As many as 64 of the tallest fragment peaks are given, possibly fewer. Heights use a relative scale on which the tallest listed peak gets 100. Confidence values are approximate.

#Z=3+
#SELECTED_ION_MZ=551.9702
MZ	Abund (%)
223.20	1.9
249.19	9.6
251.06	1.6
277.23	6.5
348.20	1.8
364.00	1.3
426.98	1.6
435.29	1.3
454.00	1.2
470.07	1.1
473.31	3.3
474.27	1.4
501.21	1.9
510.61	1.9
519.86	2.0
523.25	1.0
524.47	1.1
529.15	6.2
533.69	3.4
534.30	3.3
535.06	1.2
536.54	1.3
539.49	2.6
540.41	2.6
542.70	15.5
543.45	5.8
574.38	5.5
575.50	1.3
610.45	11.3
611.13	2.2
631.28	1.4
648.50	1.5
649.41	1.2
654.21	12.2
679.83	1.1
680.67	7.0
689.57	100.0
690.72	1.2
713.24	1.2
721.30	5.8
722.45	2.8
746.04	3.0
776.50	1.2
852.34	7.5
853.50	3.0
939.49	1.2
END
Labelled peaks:
249.19	a2
277.23	b2
610.45	y12^2
654.21	y13^2
689.57	y14^2
721.30	y7-NH3
722.45	y7-NH3 13C
Possible peptides: {"YLASPLASLHPTAQGK": 0.90}
Theoretical neutral mass: 1652.8886 Da | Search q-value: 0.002

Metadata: Organisms in this study: Bathymodiolus thermophilus and Bathymodiolus azoricus. Sample conditions: material: gill tissue. Cleavage enzyme: trypsin. Fragments were measured at unit resolution, so match them within 0.5 m/z.